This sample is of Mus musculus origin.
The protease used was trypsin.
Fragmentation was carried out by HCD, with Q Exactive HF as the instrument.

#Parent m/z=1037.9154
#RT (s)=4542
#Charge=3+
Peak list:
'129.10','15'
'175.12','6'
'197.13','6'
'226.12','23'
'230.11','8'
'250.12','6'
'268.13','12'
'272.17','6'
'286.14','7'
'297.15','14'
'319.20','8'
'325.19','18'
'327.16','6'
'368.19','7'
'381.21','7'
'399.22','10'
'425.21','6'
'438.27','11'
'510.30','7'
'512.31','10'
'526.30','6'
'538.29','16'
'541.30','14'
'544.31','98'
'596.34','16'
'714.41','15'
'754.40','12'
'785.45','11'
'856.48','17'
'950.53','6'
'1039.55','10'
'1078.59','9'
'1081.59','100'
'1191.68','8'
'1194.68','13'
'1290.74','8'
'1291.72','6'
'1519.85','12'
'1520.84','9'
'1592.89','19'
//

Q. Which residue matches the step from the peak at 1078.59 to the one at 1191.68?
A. A residue mass of 113.08, that of leucine or isoleucine (L/I), matches the observed gap of 113.09.

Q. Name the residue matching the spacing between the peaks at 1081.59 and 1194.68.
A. The gap equals 113.09 and corresponds to leucine or isoleucine (L/I), which has a residue mass of 113.08.

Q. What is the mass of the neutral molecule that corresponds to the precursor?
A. The m/z less the proton mass (1.00728), all multiplied by 3, is 3110.724 Da.

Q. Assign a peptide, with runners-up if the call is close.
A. ADKPAIGTPVQIVTQPSTLLPQAAGIPQTAK
P(correct): 99%

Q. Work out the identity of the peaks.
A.
y3	319.20
y5	544.31
y7	714.41
y8	785.45
y9	856.48
y11	1081.59
y11++	541.30
y12	1194.68
y16	1592.89
y30++	1520.84
b6	596.34
b8	754.40
b10	950.53
b11	1078.59
b12	1191.68
b13	1290.74
b15	1519.85
y1-H2O	129.10
y5-H2O	526.30
b3-H2O	297.15
internal PV	197.13
internal QP	226.12
internal TQ	230.11
internal PST-H2O	268.13
internal PST	286.14
internal PVQ	325.19
internal TQP	327.16
internal PQAA	368.19
internal PSTL	399.22
internal PQAAG	425.21
internal PVQI	438.27
internal PSTLL	512.31
internal PQAAGI	538.29

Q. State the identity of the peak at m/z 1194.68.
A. The identity of the m/z 1194.68 peak is y12: the last 12 residues (LPQAAGIPQTAK), charge 1+.

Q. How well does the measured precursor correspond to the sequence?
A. Theoretical m/z = 1037.9186, thus error = -3.1 ppm.